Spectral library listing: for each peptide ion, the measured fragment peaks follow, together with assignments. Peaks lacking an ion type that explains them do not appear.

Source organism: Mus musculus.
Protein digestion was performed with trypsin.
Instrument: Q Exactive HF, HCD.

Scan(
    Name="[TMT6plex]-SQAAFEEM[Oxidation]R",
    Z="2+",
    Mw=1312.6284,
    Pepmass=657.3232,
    mzs=[120.081, 158.092, 175.119, 230.170, 258.156, 289.207, 317.202, 387.198, 417.266, 445.261, 516.298, 587.335, 625.322, 734.403, 835.454, 863.445, 992.486],
    intensities=[8, 10, 60, 100, 59, 8, 8, 10, 8, 27, 27, 50, 12, 29, 8, 25, 7],
    annotation=["imm F", "y1-NH3", "y1", "intact tag", "y2-CH4SO", "a1", "b1", "y3-CH4SO", "a2", "b2", "b3", "b4", "parent-CH4SO++", "b5", "a6", "b6", "b7"]
)
Assignment confidence: 0.99

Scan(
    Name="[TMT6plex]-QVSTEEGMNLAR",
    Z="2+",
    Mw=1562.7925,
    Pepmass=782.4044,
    mzs=[157.108, 158.092, 175.119, 200.139, 228.134, 229.130, 230.170, 246.091, 246.156, 259.092, 303.112, 330.233, 342.214, 358.228, 359.241, 416.196, 429.302, 456.256, 457.297, 473.282, 544.330, 627.367, 645.377, 661.345, 746.424, 774.420, 790.387, 903.462, 919.429, 942.471, 960.484, 1020.477, 1091.526, 1107.510, 1205.567, 1206.578],
    intensities=[4, 21, 89, 9, 8, 13, 100, 7, 13, 6, 10, 55, 6, 99, 6, 5, 12, 11, 31, 7, 20, 6, 15, 45, 6, 20, 24, 17, 5, 5, 41, 6, 11, 25, 15, 27],
    annotation=["y1-H2O", "y1-NH3", "y1", "int. NL-CO", "int. NL", "y2-NH3", "intact tag", "int. MN", "y2", "int. EE", "int. GMN", "a1", "y3-NH3", "b1", "y3", "int. GMNL", "a2", "y4-NH3", "b2", "y4", "b3", "b4-H2O", "b4", "y6", "a5", "b5", "y7", "b6", "y8", "b7-H2O", "b7", "y9", "b8", "y10", "b9", "y11"]
)
Assignment confidence: 0.99

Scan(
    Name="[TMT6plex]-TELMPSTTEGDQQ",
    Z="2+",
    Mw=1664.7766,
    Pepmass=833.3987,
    mzs=[147.076, 157.097, 167.082, 173.056, 185.092, 203.103, 213.087, 230.170, 231.098, 244.093, 257.125, 258.109, 275.135, 301.114, 303.223, 331.218, 387.187, 432.265, 460.260, 545.350, 573.345, 676.390, 686.374, 704.386, 801.436, 870.458, 888.470, 971.507],
    intensities=[21, 3, 8, 3, 15, 8, 4, 33, 7, 7, 22, 28, 2, 11, 2, 9, 2, 11, 79, 21, 100, 19, 2, 83, 2, 3, 6, 6],
    annotation=["y1", "int. PS-CO", "int. PS-H2O", "int. GD", "int. PS", "int. TT", "int. TE-H2O", "intact tag", "int. TE", "int. DQ", "y2-H2O", "y2-NH3", "y2", "int. GDQ", "a1", "b1", "int. PSTT", "a2", "b2", "a3", "b3", "a4", "b4-H2O", "b4", "b5", "b6-H2O", "b6", "b7-H2O"]
)
Assignment confidence: 0.99

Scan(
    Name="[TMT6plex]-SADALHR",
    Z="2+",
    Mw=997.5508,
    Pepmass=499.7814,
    mzs=[158.092, 175.119, 230.170, 289.207, 295.151, 317.202, 322.187, 388.239, 496.299, 503.266, 574.303, 594.300, 659.393, 687.387],
    intensities=[28, 100, 80, 5, 29, 13, 6, 7, 64, 96, 80, 4, 23, 45],
    annotation=["y1-NH3", "y1", "intact tag", "a1", "y2-NH3", "b1", "int. ALH", "b2", "y4", "b3", "b4", "y5-NH3", "a5", "b5"]
)
Assignment confidence: 0.98